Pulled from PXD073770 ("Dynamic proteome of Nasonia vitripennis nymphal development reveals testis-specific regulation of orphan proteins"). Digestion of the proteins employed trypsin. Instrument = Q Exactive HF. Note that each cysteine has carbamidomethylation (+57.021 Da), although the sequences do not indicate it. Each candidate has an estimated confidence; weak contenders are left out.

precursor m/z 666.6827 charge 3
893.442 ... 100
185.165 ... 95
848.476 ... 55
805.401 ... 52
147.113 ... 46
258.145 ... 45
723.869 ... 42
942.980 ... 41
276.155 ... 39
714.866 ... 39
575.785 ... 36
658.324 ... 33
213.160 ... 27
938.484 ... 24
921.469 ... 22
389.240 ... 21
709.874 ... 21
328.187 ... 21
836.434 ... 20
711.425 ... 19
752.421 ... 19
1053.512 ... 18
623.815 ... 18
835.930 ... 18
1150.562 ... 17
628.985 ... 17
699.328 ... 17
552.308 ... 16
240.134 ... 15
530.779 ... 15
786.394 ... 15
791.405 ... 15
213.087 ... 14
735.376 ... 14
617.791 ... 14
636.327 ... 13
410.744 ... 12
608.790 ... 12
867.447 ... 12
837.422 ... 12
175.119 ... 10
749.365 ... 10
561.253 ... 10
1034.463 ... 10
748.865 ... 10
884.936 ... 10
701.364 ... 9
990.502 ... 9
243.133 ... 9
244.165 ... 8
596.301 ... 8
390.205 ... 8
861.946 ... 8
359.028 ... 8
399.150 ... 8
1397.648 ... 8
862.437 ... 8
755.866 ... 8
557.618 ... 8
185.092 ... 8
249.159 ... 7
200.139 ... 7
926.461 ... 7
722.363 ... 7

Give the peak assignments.
147.113 is y1, 276.155 is y2, 389.240 is y3, 552.308 is y4, 752.421 is y6, 867.447 is y7, 938.484 is y8, 1053.512 is y9, 1150.562 is y10, 575.785 is y10++, 722.363 is y12++, 786.394 is y13++, 835.930 is y14++, 557.618 is y14+++, 893.442 is y15++, 942.980 is y16++, 628.985 is y16+++, 213.160 is b2, 328.187 is b3, 848.476 is b7, 530.779 is b9++, 623.815 is b11++, 723.869 is b13++, 805.401 is b14++, 861.946 is b15++, 926.461 is b16++, 258.145 is y2-H2O, 884.936 is y15-NH3++, 658.324 is b12-H2O++, 714.866 is b13-H2O++, 185.165 is a2, 185.092 is int(PD-CO), 213.087 is int(PD), 243.133 is int(IE), 399.150 is int(PDAD), 836.434 is y14++ isotope

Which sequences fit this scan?
IVDVQRHPDADSLYIEK
Assignment confidence: near certain, 99%